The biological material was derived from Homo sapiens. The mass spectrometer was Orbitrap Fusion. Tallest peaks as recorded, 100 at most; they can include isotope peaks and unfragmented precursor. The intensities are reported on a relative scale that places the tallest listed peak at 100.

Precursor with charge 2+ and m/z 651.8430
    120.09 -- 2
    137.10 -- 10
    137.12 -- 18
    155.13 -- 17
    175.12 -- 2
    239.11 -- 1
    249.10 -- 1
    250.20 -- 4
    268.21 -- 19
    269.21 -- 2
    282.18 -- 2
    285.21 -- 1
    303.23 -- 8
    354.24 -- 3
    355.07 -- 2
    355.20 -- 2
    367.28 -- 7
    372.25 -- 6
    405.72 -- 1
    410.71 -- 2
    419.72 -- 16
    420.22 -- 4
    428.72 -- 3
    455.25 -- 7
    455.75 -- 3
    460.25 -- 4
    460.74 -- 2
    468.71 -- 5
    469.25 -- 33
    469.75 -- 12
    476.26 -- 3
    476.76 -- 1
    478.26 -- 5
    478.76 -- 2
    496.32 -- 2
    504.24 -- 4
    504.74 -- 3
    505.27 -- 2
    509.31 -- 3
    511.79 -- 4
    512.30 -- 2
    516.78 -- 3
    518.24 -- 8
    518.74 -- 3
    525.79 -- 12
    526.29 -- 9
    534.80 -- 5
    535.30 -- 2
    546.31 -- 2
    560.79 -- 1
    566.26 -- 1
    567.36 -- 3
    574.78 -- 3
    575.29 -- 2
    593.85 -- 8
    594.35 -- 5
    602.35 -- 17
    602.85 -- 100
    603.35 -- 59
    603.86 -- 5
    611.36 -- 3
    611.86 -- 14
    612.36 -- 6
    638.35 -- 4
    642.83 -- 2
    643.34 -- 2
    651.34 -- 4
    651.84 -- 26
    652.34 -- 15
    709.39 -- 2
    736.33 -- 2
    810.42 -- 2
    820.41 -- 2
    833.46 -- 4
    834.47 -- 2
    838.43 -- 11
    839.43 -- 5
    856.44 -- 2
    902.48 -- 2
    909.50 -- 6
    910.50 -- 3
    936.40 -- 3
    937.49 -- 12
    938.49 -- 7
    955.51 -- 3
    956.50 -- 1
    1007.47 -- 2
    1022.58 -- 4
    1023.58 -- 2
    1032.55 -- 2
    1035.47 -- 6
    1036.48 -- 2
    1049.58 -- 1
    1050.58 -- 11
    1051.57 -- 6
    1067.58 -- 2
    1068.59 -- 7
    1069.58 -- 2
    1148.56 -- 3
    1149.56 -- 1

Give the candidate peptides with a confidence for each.
R[+10.0083]K[+8.0142]S[+79.9663]HEAEVLK[+8.0142] (99%)

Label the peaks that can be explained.
155.13 y1 | 268.21 y2 | 367.28 y3 | 496.32 y4 | 567.36 y5 | 833.46 y7 | 303.23 b2 | 736.33 b5 | 936.40 b7 | 468.71 b7^2 | 1035.47 b8 | 518.24 b8^2 | 1148.56 b9 | 574.78 b9^2 | 137.12 y1-18 | 250.20 y2-18 | 902.48 y8-98 | 285.21 b2-18 | 372.25 b3-98 | 509.31 b4-98 | 638.35 b5-98 | 709.39 b6-98 | 355.20 b6-98^2 | 838.43 b7-98 | 419.72 b7-98^2 | 937.49 b8-98 | 469.25 b8-98^2 | 1050.58 b9-98 | 525.79 b9-98^2 | 1007.47 a8 | 602.85 precursor-98^2 | 642.83 precursor-18^2 | 651.84 precursor^2 | 269.21 y2 M+1 | 420.22 b7-98^2 M+1 | 469.75 b8-98^2 M+1 | 518.74 b8^2 M+1 | 526.29 b9-98^2 M+1 | 575.29 b9^2 M+1 | 603.35 precursor-98^2 M+1 | 603.86 precursor-98^2 M+2 | 643.34 precursor-18^2 M+1 | 652.34 precursor^2 M+1 | 834.47 y7 M+1 | 839.43 b7-98 M+1 | 938.49 b8-98 M+1 | 1036.48 b8 M+1 | 1051.57 b9-98 M+1 | 1149.56 b9 M+1

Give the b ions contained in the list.
b2, b5, b7, b8 and b9.

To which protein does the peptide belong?
Stathmin (STMN1, P16949), residues 61 to 70.

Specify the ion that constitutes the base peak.
At m/z 602.85: precursor-98^2, corresponding to the whole peptide after loss of phosphoric acid.